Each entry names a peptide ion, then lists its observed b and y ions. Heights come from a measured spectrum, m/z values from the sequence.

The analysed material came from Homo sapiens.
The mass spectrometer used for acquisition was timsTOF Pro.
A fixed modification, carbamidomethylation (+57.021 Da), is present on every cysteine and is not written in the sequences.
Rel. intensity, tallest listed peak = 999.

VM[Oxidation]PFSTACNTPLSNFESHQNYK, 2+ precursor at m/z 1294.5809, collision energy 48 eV
310.176	645	y2
552.278	739	y4
905.411	999	y7
1024.423	697	b9
1253.555	364	y10
1463.691	125	y12

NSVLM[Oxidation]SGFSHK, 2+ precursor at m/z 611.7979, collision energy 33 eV
202.082	364	b2
284.172	290	y2
301.151	486	b3
371.204	716	y3
414.235	493	b4
518.272	391	y4
575.294	419	y5
648.302	277	b6
662.326	999	y6
809.361	790	y7
852.392	169	b8
922.445	580	y8
1021.514	405	y9
1076.483	371	b10

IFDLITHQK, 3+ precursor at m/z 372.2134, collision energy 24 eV
275.171	284	y2
412.230	313	y3
501.274	539	y8^2
513.278	999	y4
626.362	401	y5
739.446	529	y6
854.473	656	y7